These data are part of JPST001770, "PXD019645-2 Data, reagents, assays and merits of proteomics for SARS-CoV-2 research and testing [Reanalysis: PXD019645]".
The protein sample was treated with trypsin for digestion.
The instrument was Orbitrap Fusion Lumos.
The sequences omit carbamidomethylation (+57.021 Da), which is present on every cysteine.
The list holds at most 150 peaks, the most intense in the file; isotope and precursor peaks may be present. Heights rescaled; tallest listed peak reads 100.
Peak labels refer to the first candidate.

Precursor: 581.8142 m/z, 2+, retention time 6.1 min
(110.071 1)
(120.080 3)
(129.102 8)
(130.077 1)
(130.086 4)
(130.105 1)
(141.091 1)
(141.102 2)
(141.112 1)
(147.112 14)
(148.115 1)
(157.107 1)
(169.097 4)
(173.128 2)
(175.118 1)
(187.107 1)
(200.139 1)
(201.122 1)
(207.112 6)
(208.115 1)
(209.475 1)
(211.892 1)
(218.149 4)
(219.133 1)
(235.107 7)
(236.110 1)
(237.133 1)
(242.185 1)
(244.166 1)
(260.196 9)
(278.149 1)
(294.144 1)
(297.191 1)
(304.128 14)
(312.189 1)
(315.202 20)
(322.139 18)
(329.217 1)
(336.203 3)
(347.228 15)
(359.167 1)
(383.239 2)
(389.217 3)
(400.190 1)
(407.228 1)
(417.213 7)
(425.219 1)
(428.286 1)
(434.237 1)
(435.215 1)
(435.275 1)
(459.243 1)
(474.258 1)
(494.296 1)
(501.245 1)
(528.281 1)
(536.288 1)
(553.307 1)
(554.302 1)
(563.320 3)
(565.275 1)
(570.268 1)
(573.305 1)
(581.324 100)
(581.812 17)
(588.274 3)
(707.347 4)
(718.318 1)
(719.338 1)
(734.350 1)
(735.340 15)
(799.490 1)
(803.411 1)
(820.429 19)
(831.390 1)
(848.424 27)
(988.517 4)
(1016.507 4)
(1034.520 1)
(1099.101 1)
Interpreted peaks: imm(F) = 120.08, y1-H2O = 129.10, y1-NH3 = 130.09, y1-H2O isotope = 130.11, int. PA-CO = 141.10, y1 = 147.11, y1 isotope = 148.12, int. PA = 169.10, y2-H2O = 200.14, y2-NH3 = 201.12, int. SF-CO = 207.11, int. SF-CO isotope = 208.12, y2 = 218.15, int. SF = 235.11, int. SF isotope = 236.11, y3-H2O = 297.19, y3 = 315.20, b6-H2O++ = 359.17, b3 = 400.19, y4 = 428.29, b4 = 501.25, precursor-NH3++ = 573.31, precursor++ = 581.81, b5 = 588.27, a6 = 707.35, b6-NH3 = 718.32, b6 = 735.34, a7 = 820.43, b7-NH3 = 831.39, b7 = 848.42, a9 = 988.52, b9 = 1016.51
Proposed sequence: RNETSFLPAK
Certainty: 0.99
Monoisotopic mass: 1161.6142 Da
Intensity explained: 46%
Cleavages seen: 7 of 9
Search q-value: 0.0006
Measured neutral mass: 1161.614 Da